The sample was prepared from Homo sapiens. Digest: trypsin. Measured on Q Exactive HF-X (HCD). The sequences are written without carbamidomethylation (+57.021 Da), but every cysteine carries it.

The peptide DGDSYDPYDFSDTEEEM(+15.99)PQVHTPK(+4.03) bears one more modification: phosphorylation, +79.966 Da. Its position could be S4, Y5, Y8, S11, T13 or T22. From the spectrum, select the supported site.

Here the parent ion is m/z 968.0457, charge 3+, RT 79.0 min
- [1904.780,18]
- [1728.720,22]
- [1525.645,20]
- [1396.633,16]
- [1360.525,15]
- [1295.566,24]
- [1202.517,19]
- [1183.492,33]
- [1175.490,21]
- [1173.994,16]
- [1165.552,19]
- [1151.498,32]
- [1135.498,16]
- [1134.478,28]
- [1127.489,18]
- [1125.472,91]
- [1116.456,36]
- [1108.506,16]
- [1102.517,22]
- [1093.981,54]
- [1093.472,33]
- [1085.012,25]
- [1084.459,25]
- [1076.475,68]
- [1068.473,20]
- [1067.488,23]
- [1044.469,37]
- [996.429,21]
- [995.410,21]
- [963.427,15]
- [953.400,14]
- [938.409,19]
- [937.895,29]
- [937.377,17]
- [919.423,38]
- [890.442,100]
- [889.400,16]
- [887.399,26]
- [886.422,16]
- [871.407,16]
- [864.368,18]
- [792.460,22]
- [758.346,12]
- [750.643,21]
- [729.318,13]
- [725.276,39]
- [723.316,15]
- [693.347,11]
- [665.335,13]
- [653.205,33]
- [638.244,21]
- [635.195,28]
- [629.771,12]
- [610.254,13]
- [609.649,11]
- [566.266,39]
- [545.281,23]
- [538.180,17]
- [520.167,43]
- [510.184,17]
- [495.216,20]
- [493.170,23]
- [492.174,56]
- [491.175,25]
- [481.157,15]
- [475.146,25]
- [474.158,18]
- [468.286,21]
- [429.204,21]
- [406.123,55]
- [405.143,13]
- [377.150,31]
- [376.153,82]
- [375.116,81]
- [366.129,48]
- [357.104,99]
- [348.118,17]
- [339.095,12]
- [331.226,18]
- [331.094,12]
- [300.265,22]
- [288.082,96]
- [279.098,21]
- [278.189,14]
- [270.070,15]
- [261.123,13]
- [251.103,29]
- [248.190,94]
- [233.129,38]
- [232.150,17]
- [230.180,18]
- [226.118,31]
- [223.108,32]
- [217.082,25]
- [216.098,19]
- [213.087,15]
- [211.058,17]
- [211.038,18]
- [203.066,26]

The assignment to T22 agrees with y4 at 566.266, y7 at 890.442 and y10 at 1295.566, while the assignment to T13 does not. T22, not S11, is consistent with y4 at 566.266, y7 at 890.442 and y10 at 1295.566. Ion evidence (y4 at 566.266, y7 at 890.442 and y15(2+) at 937.895) fits T22, not Y8. The site is T22, and the peptide is written DGDSYDPYDFSDTEEEM(+15.99)PQVHT(+79.97)PK(+4.03).

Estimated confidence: 0.99
Peak identities: y2-H2O (230.180), y2 (248.190), b3-H2O (270.070), b3 (288.082), y3-H3PO4 (331.226), internal DSY-H2O (348.118), b4-H2O (357.104), internal DSY (366.129), b4 (375.116), internal YDP (376.153), y3 (429.204), y4-H3PO4 (468.286), internal DSYD (481.157), internal DPYD (491.175), a5 (510.184), b5-H2O (520.167), b5 (538.180), y4 (566.266), internal PYDFS (610.254), b6-H2O (635.195), b6 (653.205), y5 (665.335), internal PYDFSD (725.276), y7-H3PO4 (792.460), y14(2+) (864.368), y7 (890.442), y15(2+) (937.895), y16(2+) (995.410), y18-H3PO4(2+) (1076.475), y18-CH4SO(2+) (1093.472), y18-CH4SO(2+) M+1 (1093.981), y18-H2O(2+) (1116.456), y18(2+) (1125.472), y19-H2O(2+) (1173.994), y10 (1295.566), y12 (1525.645)